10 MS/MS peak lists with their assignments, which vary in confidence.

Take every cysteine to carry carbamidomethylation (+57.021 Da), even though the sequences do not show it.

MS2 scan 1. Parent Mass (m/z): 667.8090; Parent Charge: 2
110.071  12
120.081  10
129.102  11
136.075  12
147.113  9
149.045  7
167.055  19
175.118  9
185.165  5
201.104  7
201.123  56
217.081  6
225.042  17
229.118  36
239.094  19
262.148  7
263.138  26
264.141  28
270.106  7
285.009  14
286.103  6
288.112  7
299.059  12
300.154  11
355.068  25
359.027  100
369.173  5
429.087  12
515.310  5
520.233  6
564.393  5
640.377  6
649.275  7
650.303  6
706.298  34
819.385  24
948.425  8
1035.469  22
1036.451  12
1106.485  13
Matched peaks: 175.118 = y1, 201.123 = a2, 229.118 = b2, 262.148 = y2, 300.154 = b3, 369.173 = b4-H2O, 520.233 = y4, 649.275 = y5, 706.298 = y6, 819.385 = y7, 948.425 = y8, 1035.469 = y9, 1106.485 = y10
Likeliest peptide: DLASELGEEESR
Certainty: 99%
Modifications: none
Share of listed intensity explained: 37%

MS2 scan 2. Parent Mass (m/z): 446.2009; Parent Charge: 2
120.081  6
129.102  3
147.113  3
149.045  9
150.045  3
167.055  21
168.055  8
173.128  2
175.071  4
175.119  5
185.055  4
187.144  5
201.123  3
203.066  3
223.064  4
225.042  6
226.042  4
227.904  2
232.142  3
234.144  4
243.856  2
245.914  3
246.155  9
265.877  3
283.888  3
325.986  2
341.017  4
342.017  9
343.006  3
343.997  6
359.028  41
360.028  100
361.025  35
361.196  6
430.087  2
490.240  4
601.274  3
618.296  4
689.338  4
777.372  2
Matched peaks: 175.071 = a2, 175.119 = y1, 185.055 = b2-H2O, 203.066 = b2, 361.196 = y2, 490.240 = y3, 601.274 = y4-NH3, 618.296 = y4, 689.338 = y5
Likeliest peptide: DSAQEWR
Certainty: 90%
Modifications: none
Share of listed intensity explained: 11%

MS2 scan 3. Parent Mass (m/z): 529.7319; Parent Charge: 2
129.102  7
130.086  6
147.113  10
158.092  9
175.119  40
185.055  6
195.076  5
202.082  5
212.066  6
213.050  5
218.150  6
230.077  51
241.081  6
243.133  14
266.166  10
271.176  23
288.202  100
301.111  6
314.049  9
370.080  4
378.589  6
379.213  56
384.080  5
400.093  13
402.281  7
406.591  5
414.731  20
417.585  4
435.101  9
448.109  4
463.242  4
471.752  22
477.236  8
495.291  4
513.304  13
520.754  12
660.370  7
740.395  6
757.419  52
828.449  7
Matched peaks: 129.102 = y1-H2O, 130.086 = y1-NH3, 147.113 = y1, 218.150 = y2, 241.081 = b2
Likeliest peptide: (-17.03)-QEGNENWAK
Certainty: 90%
Modifications: cyclisation to pyroglutamate on the N-terminus
Share of listed intensity explained: 6%

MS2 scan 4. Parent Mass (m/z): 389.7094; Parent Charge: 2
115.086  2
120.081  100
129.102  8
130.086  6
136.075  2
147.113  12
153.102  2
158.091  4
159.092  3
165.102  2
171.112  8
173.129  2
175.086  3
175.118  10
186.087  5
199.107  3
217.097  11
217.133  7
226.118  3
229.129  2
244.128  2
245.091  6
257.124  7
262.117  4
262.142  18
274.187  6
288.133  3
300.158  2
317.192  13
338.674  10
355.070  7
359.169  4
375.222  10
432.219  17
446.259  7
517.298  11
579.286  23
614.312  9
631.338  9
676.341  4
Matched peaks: 120.081 = imm(F), 129.102 = y1-H2O, 130.086 = y1-NH3, 147.113 = y1, 158.091 = int(NA-CO), 186.087 = int(NA), 244.128 = y2-H2O, 245.091 = b2-NH3, 257.124 = int(NAA), 262.117 = b2, 262.142 = y2, 375.222 = y3, 446.259 = y4, 517.298 = y5, 614.312 = y6-NH3, 631.338 = y6
Likeliest peptide: FNAALDK
Certainty: 99%
Modifications: none
Share of listed intensity explained: 59%

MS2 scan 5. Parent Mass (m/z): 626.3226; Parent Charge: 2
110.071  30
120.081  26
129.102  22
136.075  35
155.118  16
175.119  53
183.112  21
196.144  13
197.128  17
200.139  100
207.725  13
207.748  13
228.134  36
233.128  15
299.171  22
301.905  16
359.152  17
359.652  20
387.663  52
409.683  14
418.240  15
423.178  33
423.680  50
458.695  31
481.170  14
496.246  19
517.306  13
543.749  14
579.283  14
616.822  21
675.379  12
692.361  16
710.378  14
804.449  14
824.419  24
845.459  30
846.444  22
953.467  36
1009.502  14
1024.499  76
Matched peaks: 136.075 = imm(Y), 175.119 = y1, 200.139 = a2, 228.134 = b2, 299.171 = b3, 496.246 = y4, 692.361 = y6-H2O, 710.378 = y6, 824.419 = y7, 953.467 = y8, 1024.499 = y9
Likeliest peptide: NLAENTLASYR
Certainty: 99%
Modifications: none
Share of listed intensity explained: 42%

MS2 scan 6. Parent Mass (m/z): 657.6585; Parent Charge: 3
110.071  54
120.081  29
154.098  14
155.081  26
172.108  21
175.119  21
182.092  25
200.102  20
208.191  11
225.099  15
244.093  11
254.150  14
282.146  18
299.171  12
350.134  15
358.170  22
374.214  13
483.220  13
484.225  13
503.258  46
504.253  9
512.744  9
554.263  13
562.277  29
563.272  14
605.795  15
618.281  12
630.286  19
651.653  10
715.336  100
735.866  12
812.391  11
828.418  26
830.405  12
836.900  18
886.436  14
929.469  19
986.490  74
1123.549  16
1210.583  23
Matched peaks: 110.071 = imm(H), 120.081 = imm(F), 172.108 = a2, 175.119 = y1, 182.092 = b2-H2O, 200.102 = b2, 225.099 = int(SH), 282.146 = b3-NH3, 299.171 = b3, 350.134 = int(SDF), 358.170 = y6²⁺, 374.214 = y3, 483.220 = b5-H2O, 503.258 = y4, 512.744 = b10-H2O²⁺, 562.277 = y10²⁺, 563.272 = b11-H2O²⁺, 605.795 = y11²⁺, 618.281 = y5, 630.286 = b6-H2O, 651.653 = precursor-H2O³⁺, 715.336 = y6, 735.866 = y13²⁺, 828.418 = y7, 830.405 = b8-H2O, 836.900 = y15²⁺, 886.436 = y16²⁺, 929.469 = y8, 986.490 = y9, 1123.549 = y10, 1210.583 = y11
Likeliest peptide: QAVSDFISHGTLPDEQAR
Certainty: 99%
Modifications: none
Share of listed intensity explained: 86%

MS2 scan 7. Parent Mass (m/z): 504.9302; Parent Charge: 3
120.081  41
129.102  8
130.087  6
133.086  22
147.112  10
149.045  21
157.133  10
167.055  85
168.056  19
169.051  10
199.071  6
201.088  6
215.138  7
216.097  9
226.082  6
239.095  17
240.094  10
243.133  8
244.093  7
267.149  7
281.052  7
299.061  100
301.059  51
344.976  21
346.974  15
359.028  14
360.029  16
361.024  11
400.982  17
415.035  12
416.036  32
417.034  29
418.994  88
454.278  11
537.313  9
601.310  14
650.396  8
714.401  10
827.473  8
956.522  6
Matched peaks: 129.102 = y1-H2O, 130.087 = y1-NH3, 147.112 = y1, 216.097 = a2, 226.082 = b2-H2O, 244.093 = b2, 454.278 = y4, 537.313 = y5-CH4SO, 601.310 = y5, 650.396 = y6-CH4SO, 714.401 = y6, 827.473 = y7, 956.522 = y8
Likeliest peptide: NEEALELLM(+15.99)GHLK
Certainty: 90%
Modifications: oxidation on M9
Share of listed intensity explained: 14%

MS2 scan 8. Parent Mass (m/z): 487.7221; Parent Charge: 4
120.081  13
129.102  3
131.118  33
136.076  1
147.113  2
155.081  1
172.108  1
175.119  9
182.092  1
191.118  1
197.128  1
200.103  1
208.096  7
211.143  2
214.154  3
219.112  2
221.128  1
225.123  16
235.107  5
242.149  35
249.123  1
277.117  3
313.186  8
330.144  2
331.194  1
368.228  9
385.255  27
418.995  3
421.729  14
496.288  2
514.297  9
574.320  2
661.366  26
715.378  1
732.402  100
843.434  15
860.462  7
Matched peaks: 120.081 = imm(F), 129.102 = y1-H2O, 147.113 = y1, 235.107 = a2, 574.320 = y5
Likeliest peptide: DFDGGFTFDEKDPSKDK
Certainty: 60%

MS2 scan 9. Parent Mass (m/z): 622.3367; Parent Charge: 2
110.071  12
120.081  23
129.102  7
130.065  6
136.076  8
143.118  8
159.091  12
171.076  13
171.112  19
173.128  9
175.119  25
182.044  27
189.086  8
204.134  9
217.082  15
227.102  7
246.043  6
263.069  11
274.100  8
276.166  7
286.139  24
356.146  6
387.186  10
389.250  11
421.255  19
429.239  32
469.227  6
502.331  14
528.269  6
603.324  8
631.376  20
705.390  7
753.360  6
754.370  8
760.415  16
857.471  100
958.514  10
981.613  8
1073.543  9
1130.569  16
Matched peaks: 143.118 = a2, 171.112 = b2, 175.119 = y1, 189.086 = int(DT-CO), 217.082 = int(DT), 227.102 = int(PE), 274.100 = int(GDT), 276.166 = y2, 286.139 = b3, 356.146 = int(PEE), 387.186 = b4, 389.250 = y3, 429.239 = y7²⁺, 469.227 = int(PEEI), 502.331 = y4, 528.269 = y9-H2O²⁺, 631.376 = y5, 760.415 = y6, 857.471 = y7, 958.514 = y8, 1073.543 = y9, 1130.569 = y10
Likeliest peptide: LGDTPEEILTR
Certainty: 45%
Other candidates: LGDTPEEIITR (45%)

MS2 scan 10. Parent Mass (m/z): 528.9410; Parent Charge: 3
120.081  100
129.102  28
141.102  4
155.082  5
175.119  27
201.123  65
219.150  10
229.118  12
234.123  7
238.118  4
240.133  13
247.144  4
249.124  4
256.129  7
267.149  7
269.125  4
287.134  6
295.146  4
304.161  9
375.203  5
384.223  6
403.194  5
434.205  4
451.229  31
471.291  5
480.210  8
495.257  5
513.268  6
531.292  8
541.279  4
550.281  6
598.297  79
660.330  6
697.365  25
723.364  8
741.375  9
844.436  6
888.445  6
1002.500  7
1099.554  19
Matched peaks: 120.081 = imm(F), 155.082 = int(PG), 175.119 = y1, 201.123 = a2, 219.150 = int(FV-CO), 229.118 = b2, 238.118 = int(PGT-H2O), 247.144 = int(FV), 249.124 = int(TF), 256.129 = int(PGT), 267.149 = int(FF-CO), 287.134 = y2-NH3, 295.146 = int(FF), 304.161 = y2, 384.223 = int(KPGT), 403.194 = int(PGTF), 434.205 = y3-NH3, 451.229 = y3, 495.257 = int(TFVF), 541.279 = y9-H2O²⁺, 550.281 = y9²⁺, 598.297 = y4, 697.365 = y5, 723.364 = b7-H2O, 741.375 = b7, 844.436 = y6, 888.445 = b8, 1002.500 = y8, 1099.554 = y9
Likeliest peptide: DLEKPGTFVFFER
Certainty: 99%
Modifications: none
Share of listed intensity explained: 84%

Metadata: Protein cleavage by trypsin. How were the spectra acquired? On Q Exactive, using HCD.